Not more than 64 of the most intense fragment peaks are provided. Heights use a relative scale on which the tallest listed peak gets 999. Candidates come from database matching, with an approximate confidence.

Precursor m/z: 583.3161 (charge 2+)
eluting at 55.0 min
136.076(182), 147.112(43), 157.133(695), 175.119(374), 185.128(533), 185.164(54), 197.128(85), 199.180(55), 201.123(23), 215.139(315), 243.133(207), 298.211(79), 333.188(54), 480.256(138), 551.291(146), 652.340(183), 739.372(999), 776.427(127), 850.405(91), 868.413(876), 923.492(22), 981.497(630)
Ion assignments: 175.119 -> y1, 333.188 -> y3, 480.256 -> y4, 551.291 -> y5, 652.340 -> y6, 739.372 -> y7, 868.413 -> y8, 981.497 -> y9, 185.128 -> b2, 298.211 -> b3, 850.405 -> y8-H2O, 157.133 -> a2, 215.139 -> int LE-CO, 243.133 -> int LE
Ranking:
1) ALLESTAFGTR (almost certain)
PTMs: none | Molecular formula: C51H84N14O17 | Theoretical neutral mass: 1164.6139 Da | Error: +3.2 ppm | Intensity explained: 90% | Precursor neutral mass: 1164.618 Da | Stretches of unproven order: A1-L2, G9-T10

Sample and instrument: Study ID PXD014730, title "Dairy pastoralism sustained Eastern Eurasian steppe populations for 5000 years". Conditions of this sample: organism: Homo sapiens (ancient); material: dental calculus; extract: demineralized, SP3 protein extraction. Enzymatic digestion was performed using trypsin. MS instrument: Q Exactive.